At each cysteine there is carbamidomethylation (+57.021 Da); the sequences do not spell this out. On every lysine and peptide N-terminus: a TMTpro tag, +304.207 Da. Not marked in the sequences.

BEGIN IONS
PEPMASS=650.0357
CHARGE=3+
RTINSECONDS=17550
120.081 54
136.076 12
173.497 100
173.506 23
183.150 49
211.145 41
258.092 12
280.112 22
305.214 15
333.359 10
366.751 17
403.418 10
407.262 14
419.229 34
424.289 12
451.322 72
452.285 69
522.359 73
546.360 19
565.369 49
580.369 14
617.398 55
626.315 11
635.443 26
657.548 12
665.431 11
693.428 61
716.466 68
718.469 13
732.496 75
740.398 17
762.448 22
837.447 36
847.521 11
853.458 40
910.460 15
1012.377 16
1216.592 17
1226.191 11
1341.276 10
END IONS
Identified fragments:
mz,ion
451.322,y1
522.359,y2
635.443,y3
732.496,y4
366.751,y4^2
847.521,y5
419.229,y8^3
452.285,b1
565.369,b2
693.428,b3
853.458,b4
1216.592,b7
740.398,y10-NH3^2
424.289,a1
665.431,a3
183.150,int. PL-CO
211.145,int. PL
120.081,F immonium
305.214,tag ion
First choice: FLQCFTDPLAK (prob. 0.99)
Formula: C78[13C]14H144N16[15N]4O23S | Error: +3.5 ppm | Intensity explained: 60% | Bond coverage: 9 of 10 | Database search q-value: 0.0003 | Precursor neutral mass: 1947.085 Da | Order not fixed by the main ion series: F5-T6
Probable second peptide in the scan: AIGAVPLIQGEYMIPCEK [z=4] - b3 546.360, y2 580.369, b4 617.398, b5 716.466, y4 837.447

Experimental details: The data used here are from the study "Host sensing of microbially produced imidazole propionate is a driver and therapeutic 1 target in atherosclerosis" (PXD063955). The sample was obtained from Mus musculus. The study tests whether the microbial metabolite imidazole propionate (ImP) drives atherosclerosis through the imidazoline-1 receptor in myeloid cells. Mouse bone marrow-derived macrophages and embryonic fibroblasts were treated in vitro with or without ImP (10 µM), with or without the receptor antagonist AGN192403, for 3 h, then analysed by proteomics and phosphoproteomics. Peptides were produced with trypsin as the protease. Note that the data were acquired on Orbitrap Fusion with HCD fragmentation.